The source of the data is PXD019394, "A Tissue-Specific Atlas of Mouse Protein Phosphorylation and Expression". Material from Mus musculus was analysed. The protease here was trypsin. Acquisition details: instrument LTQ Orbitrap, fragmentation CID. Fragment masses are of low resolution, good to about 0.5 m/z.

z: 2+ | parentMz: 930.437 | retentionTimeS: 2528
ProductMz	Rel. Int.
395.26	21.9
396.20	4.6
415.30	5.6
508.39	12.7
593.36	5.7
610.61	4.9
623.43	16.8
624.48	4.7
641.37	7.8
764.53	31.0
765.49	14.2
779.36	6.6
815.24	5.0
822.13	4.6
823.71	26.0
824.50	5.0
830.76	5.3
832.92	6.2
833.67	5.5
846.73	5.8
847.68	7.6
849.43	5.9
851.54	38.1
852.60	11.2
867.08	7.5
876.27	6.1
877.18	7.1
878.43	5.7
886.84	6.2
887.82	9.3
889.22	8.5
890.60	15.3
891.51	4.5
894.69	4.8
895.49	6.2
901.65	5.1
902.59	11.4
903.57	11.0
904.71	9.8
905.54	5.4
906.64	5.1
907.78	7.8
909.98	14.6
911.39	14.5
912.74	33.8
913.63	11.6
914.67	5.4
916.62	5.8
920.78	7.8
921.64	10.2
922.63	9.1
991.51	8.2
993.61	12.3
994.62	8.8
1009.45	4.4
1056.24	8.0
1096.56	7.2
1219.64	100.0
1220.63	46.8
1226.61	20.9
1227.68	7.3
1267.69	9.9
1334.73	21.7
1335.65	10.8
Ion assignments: {"764.53": "y7", "851.54": "y8 +S", "993.61": "y10 +AA", "1219.64": "y12 +PE", "1334.73": "y13 +D", "641.37": "b6", "1009.45": "b10", "1096.56": "b11 +S", "415.30": "y4-18", "395.26": "b4-18", "508.39": "b5-18", "623.43": "b6-18", "849.43": "b8-18", "991.51": "b10-18", "921.64": "prec-18(2+)", "624.48": "b6-18 isotope", "765.49": "y7 isotope", "852.60": "y8 isotope", "994.62": "y10 isotope", "1220.63": "y12 isotope", "1335.65": "y13 isotope"}
Candidate peptides:
* EPADLDPEAASPAYSQAK (prob. 0.90)
Explained intensity: 51% | From protein: Isoform 6 of Unconventional myosin-XVIIIa (Myo18a, Q9JMH9-6) | Position in protein: 330-347 | Residues whose order the peaks leave open: E1-L5, P7-E8, P12-K18